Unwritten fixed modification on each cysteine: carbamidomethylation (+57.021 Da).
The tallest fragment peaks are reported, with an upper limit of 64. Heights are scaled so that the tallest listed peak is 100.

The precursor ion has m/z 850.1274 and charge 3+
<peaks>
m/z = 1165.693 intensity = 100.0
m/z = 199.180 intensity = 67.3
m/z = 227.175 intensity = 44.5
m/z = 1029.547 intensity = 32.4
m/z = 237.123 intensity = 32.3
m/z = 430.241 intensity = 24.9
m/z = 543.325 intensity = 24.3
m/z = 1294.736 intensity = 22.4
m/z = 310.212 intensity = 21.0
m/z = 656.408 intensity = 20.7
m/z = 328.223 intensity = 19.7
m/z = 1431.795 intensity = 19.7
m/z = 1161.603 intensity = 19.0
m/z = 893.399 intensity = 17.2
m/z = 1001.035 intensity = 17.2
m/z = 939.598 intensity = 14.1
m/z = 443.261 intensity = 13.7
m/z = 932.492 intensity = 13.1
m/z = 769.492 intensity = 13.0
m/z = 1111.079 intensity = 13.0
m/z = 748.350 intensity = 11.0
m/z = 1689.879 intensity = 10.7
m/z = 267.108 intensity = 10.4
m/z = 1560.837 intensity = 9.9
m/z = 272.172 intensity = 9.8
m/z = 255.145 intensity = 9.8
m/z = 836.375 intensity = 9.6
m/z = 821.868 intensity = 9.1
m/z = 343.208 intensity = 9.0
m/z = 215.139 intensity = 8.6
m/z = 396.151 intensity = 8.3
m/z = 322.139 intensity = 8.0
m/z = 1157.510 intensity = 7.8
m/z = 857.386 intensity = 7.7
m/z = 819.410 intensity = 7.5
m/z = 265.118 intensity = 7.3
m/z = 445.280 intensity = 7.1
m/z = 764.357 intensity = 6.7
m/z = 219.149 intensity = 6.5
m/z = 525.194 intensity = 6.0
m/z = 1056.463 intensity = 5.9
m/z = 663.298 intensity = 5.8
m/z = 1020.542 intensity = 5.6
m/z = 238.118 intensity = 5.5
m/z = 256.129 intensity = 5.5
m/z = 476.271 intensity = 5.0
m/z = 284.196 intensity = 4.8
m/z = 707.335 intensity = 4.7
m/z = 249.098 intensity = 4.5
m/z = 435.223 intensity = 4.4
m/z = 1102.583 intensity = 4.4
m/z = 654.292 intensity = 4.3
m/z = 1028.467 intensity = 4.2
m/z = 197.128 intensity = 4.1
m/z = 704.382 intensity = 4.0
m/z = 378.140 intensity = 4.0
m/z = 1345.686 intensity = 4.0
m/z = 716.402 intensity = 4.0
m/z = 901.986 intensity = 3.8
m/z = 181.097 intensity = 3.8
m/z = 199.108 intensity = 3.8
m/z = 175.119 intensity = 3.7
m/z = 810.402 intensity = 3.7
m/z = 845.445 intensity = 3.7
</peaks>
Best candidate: LLTYGPTIEEHEPEGLLLLSAPR
Probability: 0.99
Precursor error: +0.8 ppm | Explained intensity: 81% | Backbone bonds with an ion: 18 of 22 | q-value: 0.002 | Protein: Phosphoribosylformylglycinamidine synthase (purL, B6EH08) | Location: 57-79 | Observed mass: 2547.360 Da | Order taken from the database: P6-T7, P13-E14, G15-L16
Annotation:
y1: 175.12
int PT-H2O: 181.10
int LT-H2O: 197.13
int PT: 199.11
a2: 199.18
int LT: 215.14
b2: 227.18
int TY-CO: 237.12
int GPT-H2O: 238.12
int EH-H2O: 249.10
y2-NH3: 255.15
int GPT: 256.13
int TY: 265.12
int EH: 267.11
y2: 272.17
int GLL: 284.20
b3-H2O: 310.21
int TYG: 322.14
b3: 328.22
y3: 343.21
int EEH-H2O: 378.14
int EEH: 396.15
y4: 430.24
int LTYG: 435.22
int EEHE: 525.19
y5: 543.33
y6: 656.41
int PTIEEH: 707.34
y13++: 716.40
y7: 769.49
y15++: 845.45
y16++: 901.99
y9: 939.60
y18++: 1001.04
y19-H2O++: 1020.54
y19++: 1029.55
y20++: 1111.08
y21++: 1161.60
y11: 1165.69
y12: 1294.74
y13: 1431.80
y14: 1560.84
y15: 1689.88

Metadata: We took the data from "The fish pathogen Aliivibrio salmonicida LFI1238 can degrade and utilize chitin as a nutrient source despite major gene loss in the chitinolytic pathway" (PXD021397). Sample source (organism): Aliivibrio salmonicida LFI1238. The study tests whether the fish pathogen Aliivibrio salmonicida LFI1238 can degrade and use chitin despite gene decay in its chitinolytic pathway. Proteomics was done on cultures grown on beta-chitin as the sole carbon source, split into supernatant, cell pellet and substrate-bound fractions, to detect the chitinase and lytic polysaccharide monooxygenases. Recorded for this sample: strain: LFI1238; medium: minimal medium with 1% beta-chitin as sole carbon source; time: mid-exponential phase. Protease for the digest: trypsin. Fragment spectra were generated by HCD and measured on Q Exactive.